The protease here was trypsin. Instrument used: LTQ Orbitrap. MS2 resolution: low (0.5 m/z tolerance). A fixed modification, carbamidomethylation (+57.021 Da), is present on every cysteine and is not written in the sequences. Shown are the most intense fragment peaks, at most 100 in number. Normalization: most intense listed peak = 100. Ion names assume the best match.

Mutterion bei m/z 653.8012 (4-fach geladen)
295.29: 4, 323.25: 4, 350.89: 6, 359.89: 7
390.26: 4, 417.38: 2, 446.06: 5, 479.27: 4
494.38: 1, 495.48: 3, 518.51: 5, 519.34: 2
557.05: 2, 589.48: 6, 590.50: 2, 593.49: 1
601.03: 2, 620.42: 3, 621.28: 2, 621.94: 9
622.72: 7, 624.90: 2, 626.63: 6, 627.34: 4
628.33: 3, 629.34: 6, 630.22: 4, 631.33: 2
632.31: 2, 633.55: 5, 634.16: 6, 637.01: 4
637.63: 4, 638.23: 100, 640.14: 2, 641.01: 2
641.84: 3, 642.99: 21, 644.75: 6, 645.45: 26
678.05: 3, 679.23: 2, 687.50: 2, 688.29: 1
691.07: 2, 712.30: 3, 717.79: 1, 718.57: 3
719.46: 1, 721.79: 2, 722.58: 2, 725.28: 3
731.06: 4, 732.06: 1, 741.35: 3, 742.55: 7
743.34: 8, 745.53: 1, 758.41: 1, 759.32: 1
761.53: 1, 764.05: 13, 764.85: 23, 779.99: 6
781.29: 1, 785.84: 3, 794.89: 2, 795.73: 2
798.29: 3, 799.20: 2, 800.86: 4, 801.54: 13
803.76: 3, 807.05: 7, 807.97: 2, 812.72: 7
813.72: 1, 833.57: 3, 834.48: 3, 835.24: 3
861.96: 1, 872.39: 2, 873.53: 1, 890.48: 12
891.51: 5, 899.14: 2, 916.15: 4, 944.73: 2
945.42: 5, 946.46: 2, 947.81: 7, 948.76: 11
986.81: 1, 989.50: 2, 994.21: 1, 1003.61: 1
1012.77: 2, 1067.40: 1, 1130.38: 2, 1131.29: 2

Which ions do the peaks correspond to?
390.26 y_3; 589.48 y_5; 890.48 y_8; 764.05 y_20 3+; 323.25 b_3; 725.28 b_7; 764.85 b_21-H2O 3+; 590.50 y_5 M+1; 891.51 y_8 M+1

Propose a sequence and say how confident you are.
{"HQGVM[Oxidation]VGM[Oxidation]GQKDCYVGDEAQSKR": 0.90}

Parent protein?
Beta-actin-like protein 2 (Actbl2, Q8BFZ3), residues 41 to 63.

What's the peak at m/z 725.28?
The peak at m/z 725.28 is assigned to b_7, which represents the first 7 residues (HQGVMVG), charge 1+.

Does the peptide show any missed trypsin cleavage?
2: after K11 and K22.

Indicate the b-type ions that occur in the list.
b3 and b7.